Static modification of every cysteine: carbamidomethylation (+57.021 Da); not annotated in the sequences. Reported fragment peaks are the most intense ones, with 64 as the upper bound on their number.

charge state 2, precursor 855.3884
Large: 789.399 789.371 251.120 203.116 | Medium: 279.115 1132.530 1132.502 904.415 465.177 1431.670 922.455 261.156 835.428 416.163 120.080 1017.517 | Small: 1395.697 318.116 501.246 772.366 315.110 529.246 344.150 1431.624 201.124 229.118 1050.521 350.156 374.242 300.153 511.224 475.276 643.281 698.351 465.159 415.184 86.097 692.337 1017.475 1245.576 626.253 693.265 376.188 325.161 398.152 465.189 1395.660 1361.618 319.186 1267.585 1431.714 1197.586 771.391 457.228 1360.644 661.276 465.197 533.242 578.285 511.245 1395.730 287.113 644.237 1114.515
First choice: FMADIDLDPGCTLNK
Match confidence: near certain, 99%
PTMs: only the fixed ones; Precursor error: -10.4 ppm; Intensity explained: 55%; Organism: Homo sapiens; Neutral mass: 1708.762 Da; Order not shown by the fragments: F1-M2, G10-T12, N14-K15
Interpreted peaks:
* 261.156 = y2
* 374.242 = y3
* 692.337 = y6
* 789.399 = y7
* 904.415 = y8
* 1017.517 = y9
* 1132.530 = y10
* 1360.644 = y12
* 1431.670 = y13
* 279.115 = b2
* 350.156 = b3
* 465.177 = b4
* 771.391 = y7-H2O
* 772.366 = y7-NH3
* 1114.515 = y10-H2O
* 1431.624 = b13-H2O
* 251.120 = a2
* 201.124 = int. DI-CO
* 229.118 = int. DI
* 300.153 = int. ADI
* 315.110 = int. PGC
* 415.184 = int. ADID
* 416.163 = int. PGCT
* 457.228 = int. DIDL
* 529.246 = int. PGCTL
* 86.097 = imm L/I
* 120.080 = imm F

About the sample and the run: Taxonomy: Homo sapiens. Shotgun proteome profiling of a human induced pluripotent stem cell line using a long monolithic silica C18 column without prefractionation. Replicate injections were measured to build a protein database; no experimental comparison is designed. Digest: trypsin. Acquired on TripleTOF 5600.